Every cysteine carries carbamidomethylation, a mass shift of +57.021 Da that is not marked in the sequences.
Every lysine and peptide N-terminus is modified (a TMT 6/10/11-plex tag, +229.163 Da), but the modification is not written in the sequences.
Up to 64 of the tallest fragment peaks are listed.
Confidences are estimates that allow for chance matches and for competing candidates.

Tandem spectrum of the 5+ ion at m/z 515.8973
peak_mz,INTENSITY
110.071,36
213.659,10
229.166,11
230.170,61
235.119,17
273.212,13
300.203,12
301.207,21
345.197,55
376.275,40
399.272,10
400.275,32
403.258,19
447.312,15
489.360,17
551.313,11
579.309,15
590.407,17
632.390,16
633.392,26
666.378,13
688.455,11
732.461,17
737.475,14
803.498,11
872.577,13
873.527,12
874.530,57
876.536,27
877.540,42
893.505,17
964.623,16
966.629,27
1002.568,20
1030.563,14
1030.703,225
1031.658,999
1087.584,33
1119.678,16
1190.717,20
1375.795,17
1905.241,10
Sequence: VAHEINHGIGQAGKEAEK (90%)
Modifications: only the fixed ones | Elemental formula: C104[13C]12H190N29[15N]3O33 | Calculated monoisotopic mass: 2574.4487 Da | Mass error: +0.6 ppm | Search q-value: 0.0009 | Protein match: Suprabasin (SBSN, Q6UWP8) | Taxon: Homo sapiens | Neutral mass: 2574.450 Da | Stretches of unproven order: V1-A2, H3-E4, I5-N6, G10-Q11, G13-E17
Ions assigned:
m/z 110.071: immonium H
m/z 230.170: cleaved tag
m/z 376.275: y1
m/z 400.275: b2
m/z 666.378: b4
m/z 893.505: b6
m/z 1002.568: a7
m/z 1030.563: b7
m/z 1087.584: b8
m/z 1119.678: y6
m/z 1190.717: y7
m/z 1375.795: y9

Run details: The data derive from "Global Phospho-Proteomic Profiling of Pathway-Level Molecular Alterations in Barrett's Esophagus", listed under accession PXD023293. The sample is from Homo sapiens. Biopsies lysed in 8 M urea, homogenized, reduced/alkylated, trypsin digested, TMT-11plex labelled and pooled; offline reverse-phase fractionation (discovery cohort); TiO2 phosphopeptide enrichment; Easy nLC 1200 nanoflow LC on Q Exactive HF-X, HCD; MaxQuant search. The sample: material: esophageal biopsy; multiplexed: Barrett's esophagus, paired adjacent normal and non-Barrett's control biopsies. Digestion enzyme: trypsin. MS/MS acquired on Q Exactive HF-X. Where isotope peaks gave a fragment's charge, it was converted to its singly charged m/z.